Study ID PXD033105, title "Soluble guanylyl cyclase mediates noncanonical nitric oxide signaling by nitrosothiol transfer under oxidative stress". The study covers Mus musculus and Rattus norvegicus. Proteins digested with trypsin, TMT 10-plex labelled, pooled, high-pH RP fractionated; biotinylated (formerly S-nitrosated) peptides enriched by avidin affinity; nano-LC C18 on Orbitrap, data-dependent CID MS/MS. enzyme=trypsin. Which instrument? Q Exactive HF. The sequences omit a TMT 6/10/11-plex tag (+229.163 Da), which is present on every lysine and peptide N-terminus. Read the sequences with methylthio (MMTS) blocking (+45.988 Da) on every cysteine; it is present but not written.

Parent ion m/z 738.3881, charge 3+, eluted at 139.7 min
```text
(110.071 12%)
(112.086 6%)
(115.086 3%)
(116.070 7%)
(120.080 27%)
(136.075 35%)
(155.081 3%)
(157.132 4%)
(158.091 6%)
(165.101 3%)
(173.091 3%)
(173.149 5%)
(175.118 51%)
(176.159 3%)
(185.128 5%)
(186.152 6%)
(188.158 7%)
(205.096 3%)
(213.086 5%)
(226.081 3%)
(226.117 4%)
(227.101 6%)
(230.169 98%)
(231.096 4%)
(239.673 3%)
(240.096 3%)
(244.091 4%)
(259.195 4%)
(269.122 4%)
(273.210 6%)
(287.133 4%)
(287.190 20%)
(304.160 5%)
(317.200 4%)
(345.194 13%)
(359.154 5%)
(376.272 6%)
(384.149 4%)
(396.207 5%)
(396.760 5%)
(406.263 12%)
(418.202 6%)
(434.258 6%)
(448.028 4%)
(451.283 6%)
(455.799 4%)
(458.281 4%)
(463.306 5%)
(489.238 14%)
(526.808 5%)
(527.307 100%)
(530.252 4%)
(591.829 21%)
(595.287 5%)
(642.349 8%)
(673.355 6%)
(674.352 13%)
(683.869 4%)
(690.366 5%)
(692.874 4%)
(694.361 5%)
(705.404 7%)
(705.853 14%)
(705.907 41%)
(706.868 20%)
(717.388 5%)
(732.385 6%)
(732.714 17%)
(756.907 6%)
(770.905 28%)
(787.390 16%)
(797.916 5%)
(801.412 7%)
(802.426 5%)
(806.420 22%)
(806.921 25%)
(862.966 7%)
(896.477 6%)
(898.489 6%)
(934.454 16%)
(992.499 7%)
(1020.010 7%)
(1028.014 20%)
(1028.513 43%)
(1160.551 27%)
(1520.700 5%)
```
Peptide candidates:
- GFKFDETEQALANER (99%)
Calculated mass: 2212.1530 Da | Mass error: -4.7 ppm | Precursor neutral mass: 2212.142 Da | Stretches of unproven order: K3-D5
Fragment annotation: 112.086 imm. R-NH3; 120.080 imm. F; 157.132 int. AL-CO; 158.091 y(1)-NH3+; 175.118 y(1)+; 185.128 int. AL; 213.086 int. ET-H2O; 226.081 int. NE-H2O; 230.169 tag ion; 231.096 int. ET; 244.091 int. NE; 259.195 a(1)+; 287.133 y(2)-NH3+; 287.190 b(1)+; 304.160 y(2)+; 359.154 int. TEQ; 406.263 a(2)+; 418.202 y(3)+; 434.258 b(2)+; 489.238 y(4)+; 527.307 b(5)++; 591.829 b(6)++; 642.349 b(7)++; 673.355 y(6)+; 706.868 b(8)++; 732.385 precursor-H2O+++; 732.714 precursor-NH3+++; 770.905 b(9)++; 797.916 b(10)-NH3++; 801.412 y(7)+; 806.420 b(10)++; 806.921 b(10)++ iso1; 862.966 b(11)++; 898.489 b(12)++; 1020.010 b(14)++; 1160.551 y(10)+